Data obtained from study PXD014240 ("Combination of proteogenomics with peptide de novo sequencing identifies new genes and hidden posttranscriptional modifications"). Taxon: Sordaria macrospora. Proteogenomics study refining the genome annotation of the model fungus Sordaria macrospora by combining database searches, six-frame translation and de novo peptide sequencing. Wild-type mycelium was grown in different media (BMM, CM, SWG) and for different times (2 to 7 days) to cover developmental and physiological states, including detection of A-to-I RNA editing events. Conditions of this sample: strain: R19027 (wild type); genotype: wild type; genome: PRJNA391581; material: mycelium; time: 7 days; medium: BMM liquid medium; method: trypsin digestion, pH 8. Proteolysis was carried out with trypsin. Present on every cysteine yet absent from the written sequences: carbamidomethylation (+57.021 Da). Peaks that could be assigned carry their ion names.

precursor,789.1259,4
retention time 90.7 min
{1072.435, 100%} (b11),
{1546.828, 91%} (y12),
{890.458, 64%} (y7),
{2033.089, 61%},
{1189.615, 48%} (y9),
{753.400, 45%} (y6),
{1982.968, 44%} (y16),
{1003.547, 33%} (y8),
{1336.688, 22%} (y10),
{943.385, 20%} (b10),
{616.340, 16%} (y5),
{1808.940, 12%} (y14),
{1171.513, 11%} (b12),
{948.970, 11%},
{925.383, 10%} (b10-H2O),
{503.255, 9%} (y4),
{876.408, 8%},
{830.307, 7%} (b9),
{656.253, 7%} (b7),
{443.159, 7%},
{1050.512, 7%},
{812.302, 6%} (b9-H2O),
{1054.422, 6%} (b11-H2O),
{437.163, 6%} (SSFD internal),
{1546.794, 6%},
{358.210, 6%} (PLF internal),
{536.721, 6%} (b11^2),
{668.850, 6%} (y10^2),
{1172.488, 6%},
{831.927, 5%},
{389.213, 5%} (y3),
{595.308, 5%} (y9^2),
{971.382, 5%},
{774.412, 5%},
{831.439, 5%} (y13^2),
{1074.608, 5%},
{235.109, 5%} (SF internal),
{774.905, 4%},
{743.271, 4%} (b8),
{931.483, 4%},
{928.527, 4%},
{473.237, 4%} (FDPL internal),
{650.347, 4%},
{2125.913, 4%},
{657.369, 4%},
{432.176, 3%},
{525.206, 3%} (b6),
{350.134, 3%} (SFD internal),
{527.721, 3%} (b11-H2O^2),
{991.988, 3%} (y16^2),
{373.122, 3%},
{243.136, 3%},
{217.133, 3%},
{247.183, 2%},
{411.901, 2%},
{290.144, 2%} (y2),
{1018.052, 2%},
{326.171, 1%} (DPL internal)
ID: TGGN[Deamidated]GHMSSLEVSSFDPLFWLHHINVDR (prob. 0.90)
Modifications: deamidation on N4
Formula: C140H205N39O43S
Matched intensity: 79%
Cleavages seen: 19 of 27
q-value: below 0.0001
Source protein: tyrosinase (SMACR_01459, A0A8S8ZTB1)
Residues: 358-385
Neutral mass: 3152.474 Da